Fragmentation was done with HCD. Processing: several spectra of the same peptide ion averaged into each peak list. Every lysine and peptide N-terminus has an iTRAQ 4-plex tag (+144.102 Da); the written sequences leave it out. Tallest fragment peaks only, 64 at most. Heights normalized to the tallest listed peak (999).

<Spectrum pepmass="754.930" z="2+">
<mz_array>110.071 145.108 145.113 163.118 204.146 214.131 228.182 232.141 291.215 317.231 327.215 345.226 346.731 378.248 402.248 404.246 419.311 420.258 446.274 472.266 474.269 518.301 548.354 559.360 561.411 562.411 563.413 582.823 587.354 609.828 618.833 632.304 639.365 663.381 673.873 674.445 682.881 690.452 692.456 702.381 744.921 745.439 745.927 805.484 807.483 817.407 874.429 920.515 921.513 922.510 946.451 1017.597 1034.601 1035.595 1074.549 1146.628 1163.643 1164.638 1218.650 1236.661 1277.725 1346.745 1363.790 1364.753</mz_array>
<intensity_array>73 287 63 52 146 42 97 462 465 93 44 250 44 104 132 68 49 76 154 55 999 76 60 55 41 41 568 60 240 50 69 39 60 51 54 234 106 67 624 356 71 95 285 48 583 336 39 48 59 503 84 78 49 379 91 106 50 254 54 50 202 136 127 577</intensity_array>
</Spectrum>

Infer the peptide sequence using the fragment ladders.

Precursor neutral mass is 1507.845 Da (m/z 754.930, charge state 2+).

y-ion ladder, read starting at the C-terminus, from H2O plus a proton (19.018):
y1 291.215: +272.197 = K(+144.10)
y2 563.413: +272.198 = K(+144.10)
y3 692.456: +129.043 = E
y4 807.483: +115.027 = D
y5 922.510: +115.027 = D
y6 1035.595: +113.085 = L/I
y7 1164.638: +129.043 = E
y8 1277.725: +113.087 = L/I
Intact peptide (MH+) less the final y ion: 231.13 = S with the terminal +144.10

The b ions, taken from the N-terminus, build up from a proton (1.007):
b1 232.141: +231.134 = S with the terminal +144.10
b2 345.226: +113.085 = L/I
b3 474.269: +129.043 = E
b4 587.354: +113.085 = L/I
b5 702.381: +115.027 = D
b6 817.407: +115.026 = D
b7 946.451: +129.044 = E
b8 1218.650: +272.199 = K(+144.10)
Mass difference, last b ion to MH+ minus H2O: 272.19 = K(+144.10)

Record: peptide SIEIDDEKK, matched; mass 1507.846 Da, calculated. These steps cannot tell L from I.

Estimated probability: 99%
Ions assigned: 291.215 = y1 +K; 563.413 = y2 +K; 692.456 = y3 +E; 807.483 = y4 +D; 404.246 = y4^2; 922.510 = y5 +D; 1035.595 = y6 +I; 518.301 = y6^2; 1164.638 = y7 +E; 582.823 = y7^2; 1277.725 = y8 +I; 639.365 = y8^2; 232.141 = b1 +S; 345.226 = b2 +I; 474.269 = b3 +E; 587.354 = b4 +I; 702.381 = b5 +D; 817.407 = b6 +D; 946.451 = b7 +E; 1218.650 = b8 +K; 609.828 = b8^2; 674.445 = y3-H2O; 1146.628 = y7-H2O; 327.215 = b2-H2O; 204.146 = a1; 317.231 = a2; 446.274 = a3; 559.360 = a4; 745.927 = prec-H2O^2; 402.248 = internal-EK; 632.304 = internal-DDEK; 145.108 = cleaved tag